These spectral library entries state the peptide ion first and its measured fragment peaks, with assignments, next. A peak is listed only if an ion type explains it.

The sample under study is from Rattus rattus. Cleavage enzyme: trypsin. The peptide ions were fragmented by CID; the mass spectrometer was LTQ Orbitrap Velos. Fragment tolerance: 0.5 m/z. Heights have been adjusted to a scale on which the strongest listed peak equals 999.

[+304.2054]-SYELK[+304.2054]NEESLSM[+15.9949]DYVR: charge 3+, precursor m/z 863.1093
392.36   190 [b1]
437.33   636 [y3]
438.38   158 [y3 iso1]
555.25   108 [b2]
656.47   68 [a3]
666.48   69 [b3-H2O]
672.58   189 [b6++ or y14-H2O+++]
684.46   350 [b3]
685.42   136 [b3 iso1]
737.14   349 [b7++]
786.53   212 [y6]
787.66   115 [y6 iso1]
797.56   237 [b4]
801.45   366 [b8++]
836.16   999 [b9-H2O++]
899.58   82 [y7]
901.76   100 [b10++]
952.71   148 [y13++]
986.57   246 [y8]
987.57   72 [y8 iso1]
1076.00   213 [b13++]
1098.82   166 [y15++]
1115.59   166 [y9]
1116.55   100 [y9 iso1]
1358.61   115 [y11]
1359.59   69 [y11 iso1]
1784.09   74 [b10-H2O]
Confidence: 0.99

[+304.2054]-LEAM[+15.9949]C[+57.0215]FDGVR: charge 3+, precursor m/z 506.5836
175.11   158 [y1]
274.19   66 [y2]
297.28   21 [y5++]
309.72   99 [b3++]
331.32   303 [y3]
377.43   282 [y6++]
383.36   499 [b4++]
418.22   631 [b1]
419.28   78 [b1 iso1]
428.28   23 [y4-H2O]
446.27   692 [y4]
447.27   122 [y4 iso1]
450.92   642 [y7++]
463.47   133 [b5++]
477.44   95 [y8-H2O++]
519.44   22 [a2]
547.34   800 [b2]
548.35   155 [b2 iso1]
550.94   114 [y9++]
593.34   639 [y5]
600.44   93 [b3-H2O]
618.41   755 [b3]
619.41   139 [b3 iso1]
622.75   130 [b8++]
672.56   545 [b9++]
747.46   58 [b4-H2O]
753.42   999 [y6]
754.40   365 [y6 iso1]
765.49   277 [b4]
766.48   77 [b4 iso1]
900.46   96 [y7]
901.51   32 [y7 iso1]
925.48   102 [b5]
926.50   30 [b5 iso1]
971.48   41 [y8]
972.39   23 [y8 iso1]
1244.56   34 [b8]
Confidence: 0.99